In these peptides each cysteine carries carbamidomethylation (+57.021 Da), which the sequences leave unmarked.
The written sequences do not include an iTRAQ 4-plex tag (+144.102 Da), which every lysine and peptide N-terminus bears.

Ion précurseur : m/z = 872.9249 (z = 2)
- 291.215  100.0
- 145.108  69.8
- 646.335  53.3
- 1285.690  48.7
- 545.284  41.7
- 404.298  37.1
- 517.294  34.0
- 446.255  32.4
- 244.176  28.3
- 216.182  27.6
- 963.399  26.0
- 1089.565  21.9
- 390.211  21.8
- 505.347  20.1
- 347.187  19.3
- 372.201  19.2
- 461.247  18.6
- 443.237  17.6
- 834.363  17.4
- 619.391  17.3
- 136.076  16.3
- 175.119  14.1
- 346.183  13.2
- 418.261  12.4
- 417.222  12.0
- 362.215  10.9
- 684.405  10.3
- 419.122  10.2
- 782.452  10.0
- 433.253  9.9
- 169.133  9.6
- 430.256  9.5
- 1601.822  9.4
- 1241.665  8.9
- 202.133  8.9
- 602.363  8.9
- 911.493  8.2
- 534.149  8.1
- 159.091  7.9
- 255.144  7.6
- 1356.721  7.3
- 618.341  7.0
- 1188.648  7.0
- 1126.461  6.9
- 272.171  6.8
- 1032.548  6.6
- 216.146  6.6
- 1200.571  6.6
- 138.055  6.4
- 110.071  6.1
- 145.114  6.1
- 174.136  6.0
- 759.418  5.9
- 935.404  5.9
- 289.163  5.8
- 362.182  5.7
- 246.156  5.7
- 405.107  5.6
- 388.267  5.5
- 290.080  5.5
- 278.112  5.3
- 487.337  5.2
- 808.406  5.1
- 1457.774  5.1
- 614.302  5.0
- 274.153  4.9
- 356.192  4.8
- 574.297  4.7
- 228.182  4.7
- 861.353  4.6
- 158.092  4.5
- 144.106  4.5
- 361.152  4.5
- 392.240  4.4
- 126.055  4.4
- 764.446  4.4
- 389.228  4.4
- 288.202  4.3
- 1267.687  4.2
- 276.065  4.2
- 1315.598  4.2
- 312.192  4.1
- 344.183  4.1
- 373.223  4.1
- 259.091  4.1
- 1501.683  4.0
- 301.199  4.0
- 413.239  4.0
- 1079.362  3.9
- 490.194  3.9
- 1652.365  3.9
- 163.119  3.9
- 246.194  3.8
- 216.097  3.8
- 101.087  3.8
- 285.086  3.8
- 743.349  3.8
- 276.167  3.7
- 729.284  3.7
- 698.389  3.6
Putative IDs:
- VWDCEEYNTIK (firm, 99%)
Elemental formula: C72[13C]6H117N17[15N]2O24S | Calculated monoisotopic mass: 1743.8382 Da | Precursor error: -1.7 ppm | Share of listed intensity explained: 46% | Cleavages seen: 9 of 10 | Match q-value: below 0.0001 | From protein: Dynein regulatory complex protein 1 (Drc1, Q3USS3) | Location: 278-288 | Precursor neutral mass: 1743.835 Da | Order not shown by the fragments: C4-E5
What each peak is: 291.215 y1, 404.298 y2, 505.347 y3, 619.391 y4, 782.452 y5, 911.493 y6, 1200.571 y8, 1315.598 y9, 1501.683 y10, 244.176 b1, 430.256 b2, 545.284 b3, 834.363 b5, 963.399 b6, 1126.461 b7, 487.337 y3-H2O, 602.363 y4-NH3, 764.446 y5-H2O, 216.182 a1, 517.294 a3, 935.404 a6, 405.107 int. DCE, 419.122 int. CEE, 534.149 int. DCEE, 136.076 immonium Y, 159.091 immonium W, 145.108 tag ion

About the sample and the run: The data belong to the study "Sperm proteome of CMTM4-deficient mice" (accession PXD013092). The sample was taken from Mus musculus. Pooled sperm proteins reduced with DTT, alkylated with iodoacetamide, trypsin digested overnight, iTRAQ labelled; analysed on a Q Exactive. Recorded for this sample: material: sperm; itraq mix: Cmtm4 knockout and wild type. Digest: trypsin. Acquisition instrument: Q Exactive.